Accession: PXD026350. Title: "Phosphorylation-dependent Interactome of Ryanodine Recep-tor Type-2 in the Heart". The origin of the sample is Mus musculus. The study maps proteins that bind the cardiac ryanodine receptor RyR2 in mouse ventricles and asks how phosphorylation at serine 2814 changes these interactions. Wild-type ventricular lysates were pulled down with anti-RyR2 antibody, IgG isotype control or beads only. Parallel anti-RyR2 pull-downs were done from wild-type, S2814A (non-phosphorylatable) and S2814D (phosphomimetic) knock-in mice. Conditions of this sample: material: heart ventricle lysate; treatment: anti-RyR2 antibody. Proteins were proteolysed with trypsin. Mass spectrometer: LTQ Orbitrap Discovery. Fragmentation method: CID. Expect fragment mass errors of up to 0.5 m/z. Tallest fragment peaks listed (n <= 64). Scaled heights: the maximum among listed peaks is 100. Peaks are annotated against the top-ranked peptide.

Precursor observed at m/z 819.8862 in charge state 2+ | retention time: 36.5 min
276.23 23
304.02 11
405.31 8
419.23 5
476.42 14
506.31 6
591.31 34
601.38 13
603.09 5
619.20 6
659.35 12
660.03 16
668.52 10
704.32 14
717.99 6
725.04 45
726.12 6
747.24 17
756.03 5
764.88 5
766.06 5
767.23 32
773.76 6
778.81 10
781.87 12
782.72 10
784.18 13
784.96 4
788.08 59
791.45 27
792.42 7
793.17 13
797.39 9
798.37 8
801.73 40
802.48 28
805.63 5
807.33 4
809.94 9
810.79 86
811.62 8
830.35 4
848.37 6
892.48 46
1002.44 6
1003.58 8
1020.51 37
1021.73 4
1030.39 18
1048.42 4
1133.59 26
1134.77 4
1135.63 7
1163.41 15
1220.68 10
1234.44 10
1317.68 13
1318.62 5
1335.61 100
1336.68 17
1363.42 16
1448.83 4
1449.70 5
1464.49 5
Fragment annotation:
- y2 +TR, 276.23
- y3 +E, 405.31
- y4 +A, 476.42
- y5 +D, 591.31
- y6 +L, 704.32
- y7 +S, 791.45
- y8 +T, 892.48
- y9 +Q, 1020.51
- y10 +L, 1133.59
- y11 +S, 1220.68
- y12 +D, 1335.61
- y12(2+), 668.52
- y13(2+) +V, 717.99
- b2 +[+57.0215]-M[+15.9949]V, 304.02
- b3 +D, 419.23
- b4 +S, 506.31
- b5 +L, 619.20
- b6 +Q, 747.24
- b7 +T, 848.37
- b9 +SL, 1048.42
- b10 +D, 1163.41
- b11 +A, 1234.44
- y9-18, 1002.44
- y9-17, 1003.58
- y12-18, 1317.68
- y12-18(2+), 659.35
- b5-18, 601.38
- b7-18, 830.35
- a10, 1135.63
- parent-18(2+), 810.79
- y7 M+1, 792.42
- y10 M+1, 1134.77
- y12 M+1, 1336.68
Likeliest peptide: [+57.0215]-M[+15.9949]VDSLQTSLDAETR (90%)
Mass error: +0.7 ppm; Intensity explained: 59%; Bonds covered: 12 of 13; Precursor neutral mass: 1637.758 Da; Order not fixed by the main ion series: T13-R14